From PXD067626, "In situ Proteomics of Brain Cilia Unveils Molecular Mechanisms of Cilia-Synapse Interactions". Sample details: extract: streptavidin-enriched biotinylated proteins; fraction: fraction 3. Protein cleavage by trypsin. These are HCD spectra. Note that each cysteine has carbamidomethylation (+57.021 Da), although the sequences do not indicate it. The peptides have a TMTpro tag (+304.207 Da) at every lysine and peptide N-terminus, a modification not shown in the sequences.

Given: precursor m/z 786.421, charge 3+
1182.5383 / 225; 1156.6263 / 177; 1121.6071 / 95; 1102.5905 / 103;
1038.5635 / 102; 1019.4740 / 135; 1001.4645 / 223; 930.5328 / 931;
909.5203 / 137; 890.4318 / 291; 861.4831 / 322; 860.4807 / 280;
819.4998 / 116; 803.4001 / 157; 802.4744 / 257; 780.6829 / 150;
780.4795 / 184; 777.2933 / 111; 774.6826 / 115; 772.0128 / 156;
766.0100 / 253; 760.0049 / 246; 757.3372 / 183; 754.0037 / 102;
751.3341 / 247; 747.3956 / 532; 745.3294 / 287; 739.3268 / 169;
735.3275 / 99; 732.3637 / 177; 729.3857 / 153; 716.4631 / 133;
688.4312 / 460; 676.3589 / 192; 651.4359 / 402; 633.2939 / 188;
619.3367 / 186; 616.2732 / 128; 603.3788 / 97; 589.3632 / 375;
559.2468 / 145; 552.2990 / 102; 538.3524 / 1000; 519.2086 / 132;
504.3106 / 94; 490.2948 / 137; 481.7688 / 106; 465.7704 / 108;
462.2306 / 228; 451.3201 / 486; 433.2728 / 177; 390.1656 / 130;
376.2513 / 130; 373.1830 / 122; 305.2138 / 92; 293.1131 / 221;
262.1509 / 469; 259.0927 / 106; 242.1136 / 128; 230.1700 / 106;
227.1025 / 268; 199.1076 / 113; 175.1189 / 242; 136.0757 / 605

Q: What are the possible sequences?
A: QGVVNQPEYEEEISK, 99%

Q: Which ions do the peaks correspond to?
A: Imm-Y 136.08; intact tag 305.21; internal-PEY 390.17; b1 433.27; y1 451.32; b2 490.29; internal-PEYE 519.21; y2 538.35; b3 589.36; y3 651.44; b4 688.43; internal-PEYEEE 777.29; y4 780.48; b5 802.47; y5 909.52; b6 930.53; y6 1038.56; b8 1156.63